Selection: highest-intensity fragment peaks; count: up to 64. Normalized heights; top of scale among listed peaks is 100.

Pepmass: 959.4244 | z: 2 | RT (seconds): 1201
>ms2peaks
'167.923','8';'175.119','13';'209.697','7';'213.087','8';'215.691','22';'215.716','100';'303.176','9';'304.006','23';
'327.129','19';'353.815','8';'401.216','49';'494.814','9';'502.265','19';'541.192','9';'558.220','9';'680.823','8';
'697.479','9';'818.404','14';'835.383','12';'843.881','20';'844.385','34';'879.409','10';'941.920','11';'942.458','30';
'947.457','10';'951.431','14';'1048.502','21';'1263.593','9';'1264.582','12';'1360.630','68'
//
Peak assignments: 175.119 y1, 401.216 y3, 502.265 y4, 818.404 y7, 947.457 y8, 1048.502 y9, 1263.593 y11, 1360.630 y12, 680.823 y12^2+, 843.881 y15^2+, 558.220 b6, 835.383 y15-17^2+, 541.192 b6-17, 213.087 internal PD, 327.129 internal PDN, 844.385 y15^2+ isotope
Peptide call: GSSPDNPNTTESQTTPER
Reliability: 99%
Molecular formula: C75H120N24O35; Theoretical neutral mass: 1916.8348 Da; Error: -0.3 ppm; Matched intensity: 54%; Bonds covered: 9 of 17; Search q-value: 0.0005; Source protein: Deoxynucleotidyltransferase terminal-interacting protein 2 (DNTTIP2, Q0P5H2); Taxon: Bos taurus

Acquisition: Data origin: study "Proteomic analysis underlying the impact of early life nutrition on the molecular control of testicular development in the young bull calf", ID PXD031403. The material is from Bos taurus. Sample conditions: material: testes parenchyma. Enzyme: trypsin. For these measurements the instrument was Q Exactive and fragmentation was done by HCD.